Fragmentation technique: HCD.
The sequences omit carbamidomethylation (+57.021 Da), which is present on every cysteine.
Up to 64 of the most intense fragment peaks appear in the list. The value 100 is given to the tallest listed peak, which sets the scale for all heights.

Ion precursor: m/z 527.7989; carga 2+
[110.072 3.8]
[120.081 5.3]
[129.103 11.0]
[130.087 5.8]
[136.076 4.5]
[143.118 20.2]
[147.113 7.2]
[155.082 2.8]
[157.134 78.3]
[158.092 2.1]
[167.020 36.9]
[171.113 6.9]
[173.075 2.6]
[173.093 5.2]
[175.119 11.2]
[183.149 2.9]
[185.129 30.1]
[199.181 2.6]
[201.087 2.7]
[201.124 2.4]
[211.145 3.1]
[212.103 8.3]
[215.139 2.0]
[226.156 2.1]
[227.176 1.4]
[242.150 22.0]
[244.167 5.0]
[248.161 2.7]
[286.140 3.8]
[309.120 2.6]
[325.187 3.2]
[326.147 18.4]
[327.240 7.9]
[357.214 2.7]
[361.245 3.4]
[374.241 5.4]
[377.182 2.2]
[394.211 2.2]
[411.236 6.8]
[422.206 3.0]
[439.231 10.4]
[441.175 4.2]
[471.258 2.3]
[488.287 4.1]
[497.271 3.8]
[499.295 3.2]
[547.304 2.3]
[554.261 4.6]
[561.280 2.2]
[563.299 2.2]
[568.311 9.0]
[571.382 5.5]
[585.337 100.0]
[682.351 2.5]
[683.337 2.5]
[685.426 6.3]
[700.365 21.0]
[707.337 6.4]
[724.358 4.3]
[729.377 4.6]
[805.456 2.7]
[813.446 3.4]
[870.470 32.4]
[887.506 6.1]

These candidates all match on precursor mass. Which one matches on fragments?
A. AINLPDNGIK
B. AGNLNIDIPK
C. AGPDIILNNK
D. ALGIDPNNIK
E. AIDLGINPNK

Which one? D, ALGIDPNNIK.

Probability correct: 99%
Explained peaks:
- 147.113: y1 +K
- 374.241: y3 +NI
- 488.287: y4 +N
- 585.337: y5 +P
- 700.365: y6 +D
- 813.446: y7 +I
- 870.470: y8 +G
- 185.129: b2 +AL
- 242.150: b3 +G
- 129.103: y1-H2O
- 130.087: y1-NH3
- 357.214: y3-NH3
- 471.258: y4-NH3
- 568.311: y5-NH3
- 682.351: y6-H2O
- 683.337: y6-NH3
- 157.134: a2
- 143.118: int. LG-CO
- 171.113: int. LG
- 212.103: int. PN
- 286.140: int. GID
- 326.147: int. PNN
- 439.231: int. PNNI
- 441.175: int. DPNN